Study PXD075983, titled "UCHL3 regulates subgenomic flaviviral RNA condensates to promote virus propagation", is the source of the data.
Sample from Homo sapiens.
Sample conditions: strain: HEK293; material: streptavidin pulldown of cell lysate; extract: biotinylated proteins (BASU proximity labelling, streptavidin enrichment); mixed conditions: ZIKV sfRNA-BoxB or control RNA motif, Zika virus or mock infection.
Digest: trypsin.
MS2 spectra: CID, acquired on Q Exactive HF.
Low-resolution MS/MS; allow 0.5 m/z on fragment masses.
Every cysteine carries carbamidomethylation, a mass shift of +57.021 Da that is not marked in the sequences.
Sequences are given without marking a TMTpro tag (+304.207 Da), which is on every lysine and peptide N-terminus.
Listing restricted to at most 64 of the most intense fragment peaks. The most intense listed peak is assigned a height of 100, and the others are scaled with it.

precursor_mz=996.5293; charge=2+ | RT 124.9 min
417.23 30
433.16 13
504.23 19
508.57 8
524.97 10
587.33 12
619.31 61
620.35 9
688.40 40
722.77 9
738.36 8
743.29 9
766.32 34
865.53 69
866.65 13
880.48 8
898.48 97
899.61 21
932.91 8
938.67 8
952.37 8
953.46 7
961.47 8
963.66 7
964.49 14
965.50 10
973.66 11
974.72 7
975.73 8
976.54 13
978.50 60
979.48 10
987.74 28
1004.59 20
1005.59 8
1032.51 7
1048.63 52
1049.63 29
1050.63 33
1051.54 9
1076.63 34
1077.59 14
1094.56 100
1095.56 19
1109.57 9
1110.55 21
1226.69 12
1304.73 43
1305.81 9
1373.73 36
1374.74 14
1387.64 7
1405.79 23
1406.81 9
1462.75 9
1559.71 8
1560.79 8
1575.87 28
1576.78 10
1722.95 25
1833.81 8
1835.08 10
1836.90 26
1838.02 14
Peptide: QADFVQTPITGIFGGH
Confidence in the match: 0.99
Modifications: only the fixed ones | Theoretical neutral mass: 1991.0437 Da | Precursor error: +0.2 ppm | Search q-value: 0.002 | Source protein: Ubiquitin carboxyl-terminal hydrolase 10 (USP10, Q14694) | Species: Homo sapiens | Order taken from the database: Q6-T7, P8-I9
Fragment annotation:
417.23,y4
587.33,y6
688.40,y7
898.48,y9
1226.69,y12
1373.73,y13
1559.71,y15
433.16,b1
504.23,b2
619.31,b3
766.32,b4
865.53,b5
1094.56,b7
1304.73,b9
1405.79,b10
1462.75,b11
1575.87,b12
1722.95,b13
1836.90,b15
880.48,y9-H2O
1109.57,y11-H2O
1110.55,y11-NH3
976.54,b6-NH3
1076.63,b7-H2O
1387.64,b10-H2O
738.36,a4
987.74,precursor-H2O^2
620.35,b3+i
866.65,b5+i
899.61,y9+i
1095.56,b7+i
1305.81,b9+i
1374.74,y13+i
1406.81,b10+i
1560.79,y15+i
1576.78,b12+i
1838.02,b15+i